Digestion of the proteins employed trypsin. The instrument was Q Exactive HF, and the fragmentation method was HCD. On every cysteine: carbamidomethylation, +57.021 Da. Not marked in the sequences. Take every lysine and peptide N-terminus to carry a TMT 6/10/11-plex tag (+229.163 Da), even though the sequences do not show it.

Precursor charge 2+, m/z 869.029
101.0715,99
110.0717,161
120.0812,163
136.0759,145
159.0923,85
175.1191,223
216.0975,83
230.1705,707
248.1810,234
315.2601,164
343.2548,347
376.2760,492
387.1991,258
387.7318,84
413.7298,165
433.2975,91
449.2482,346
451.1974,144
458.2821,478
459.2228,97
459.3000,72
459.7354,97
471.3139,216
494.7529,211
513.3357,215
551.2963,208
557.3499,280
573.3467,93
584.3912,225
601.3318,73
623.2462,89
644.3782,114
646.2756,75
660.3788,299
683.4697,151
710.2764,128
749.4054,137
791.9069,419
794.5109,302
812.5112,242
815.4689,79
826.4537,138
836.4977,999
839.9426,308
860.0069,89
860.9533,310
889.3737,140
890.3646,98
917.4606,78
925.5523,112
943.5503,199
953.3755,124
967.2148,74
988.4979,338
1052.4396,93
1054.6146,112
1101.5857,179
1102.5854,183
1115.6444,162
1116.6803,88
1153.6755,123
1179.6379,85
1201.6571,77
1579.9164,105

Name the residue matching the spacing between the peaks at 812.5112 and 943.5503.
Observed 131.0391, residue mass 131.0405, matched to methionine (M).

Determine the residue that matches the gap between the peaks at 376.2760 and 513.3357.
The gap comes to 137.0597. The residue that fits is histidine (H), residue mass 137.0589.

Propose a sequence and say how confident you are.
LQLVEMPLAHK
ID confidence: confident, 99%
Close rivals: n/a

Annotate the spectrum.
230.1705 -> tag ion; 376.2760 -> y1; 343.2548 -> b1; 794.5109 -> y5; 812.5112 -> b5; 471.3139 -> b2; 513.3357 -> y2; 943.5503 -> b6; 315.2601 -> a1; 110.0717 -> immonium H; 683.4697 -> b4; 925.5523 -> y6; 101.0715 -> immonium Q

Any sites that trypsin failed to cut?
None were missed.

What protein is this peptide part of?
Serpin H1 (Serpinh1, P29457), residues 252 to 262.

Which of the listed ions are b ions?
b1, b2, b4, b5 and b6.